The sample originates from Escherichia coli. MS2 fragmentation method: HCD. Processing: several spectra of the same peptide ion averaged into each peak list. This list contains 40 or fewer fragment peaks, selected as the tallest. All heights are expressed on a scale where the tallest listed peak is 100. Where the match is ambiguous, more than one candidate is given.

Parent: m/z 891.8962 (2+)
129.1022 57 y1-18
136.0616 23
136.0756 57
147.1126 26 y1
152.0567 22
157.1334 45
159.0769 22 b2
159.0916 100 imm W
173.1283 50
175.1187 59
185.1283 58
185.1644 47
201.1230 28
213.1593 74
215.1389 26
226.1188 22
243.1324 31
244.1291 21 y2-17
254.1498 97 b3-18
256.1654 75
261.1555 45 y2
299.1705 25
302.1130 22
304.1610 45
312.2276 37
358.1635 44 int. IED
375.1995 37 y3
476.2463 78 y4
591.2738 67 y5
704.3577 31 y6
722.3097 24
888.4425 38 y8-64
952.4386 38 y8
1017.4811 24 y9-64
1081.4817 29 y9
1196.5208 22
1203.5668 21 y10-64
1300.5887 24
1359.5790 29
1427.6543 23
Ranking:
- ASIEDWETM[Oxidation]IDTNNK (high)
PTMs: oxidation on M9
Molecular formula: C74H115N19O30S
Bond coverage: 9 of 14
Residues the ladder does not order: A1-S2, I3-W6, T8-M9